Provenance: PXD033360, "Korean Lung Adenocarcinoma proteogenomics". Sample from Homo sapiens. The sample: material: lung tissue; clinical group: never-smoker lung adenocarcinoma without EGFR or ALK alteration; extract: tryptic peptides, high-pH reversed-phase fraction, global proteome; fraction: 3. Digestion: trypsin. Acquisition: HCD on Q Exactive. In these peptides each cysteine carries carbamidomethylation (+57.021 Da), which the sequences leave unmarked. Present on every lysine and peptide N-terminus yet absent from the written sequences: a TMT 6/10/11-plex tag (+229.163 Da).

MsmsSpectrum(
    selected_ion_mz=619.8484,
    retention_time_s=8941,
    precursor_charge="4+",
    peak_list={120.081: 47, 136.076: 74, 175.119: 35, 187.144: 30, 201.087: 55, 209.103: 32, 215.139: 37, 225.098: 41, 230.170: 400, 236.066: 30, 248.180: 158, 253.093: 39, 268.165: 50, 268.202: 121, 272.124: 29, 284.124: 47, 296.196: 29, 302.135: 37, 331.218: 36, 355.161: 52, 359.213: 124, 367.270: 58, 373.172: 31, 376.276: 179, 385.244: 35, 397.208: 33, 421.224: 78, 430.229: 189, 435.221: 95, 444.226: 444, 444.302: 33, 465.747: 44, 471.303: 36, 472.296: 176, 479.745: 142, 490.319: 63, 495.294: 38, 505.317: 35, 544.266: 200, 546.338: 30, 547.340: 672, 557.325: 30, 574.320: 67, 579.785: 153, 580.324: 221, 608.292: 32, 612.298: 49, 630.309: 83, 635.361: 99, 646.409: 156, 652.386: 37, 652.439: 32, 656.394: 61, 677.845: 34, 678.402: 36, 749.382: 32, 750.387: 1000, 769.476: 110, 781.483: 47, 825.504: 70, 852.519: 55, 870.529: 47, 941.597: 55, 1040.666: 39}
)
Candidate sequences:
- ELYDHAEATIVVM[Oxidation]LVGNK | strong, 90%
Modifications: oxidation on M13
Formula: C105[13C]8H184N24[15N]2O33S
Precursor mass error: +7.9 ppm
Matched intensity: 70%
Cleavages seen: 13 of 17
Taxon: Homo sapiens
What each peak is: 136.08 [Imm-Y], 187.14 [internal TI-28], 201.09 [internal AE], 209.10 [internal HA], 215.14 [internal TI], 225.10 [internal DH-28], 230.17 [cleaved tag], 253.09 [internal DH], 272.12 [internal AEA], 284.12 [internal EAT-18], 302.14 [internal EAT], 331.22 [a1], 359.21 [b1], 373.17 [internal AEAT], 376.28 [y1], 385.24 [internal ATIV], 435.22 [b5-18^2], 444.23 [b5^2], 444.30 [a2], 472.30 [b2], 479.75 [b6^2], 490.32 [y2], 544.27 [b7^2], 547.34 [y3], 579.79 [b8^2], 630.31 [b9^2], 635.36 [b3], 646.41 [y4], 677.85 [b10-18^2], 750.39 [b4], 941.60 [y7-64], 1040.67 [y8-64]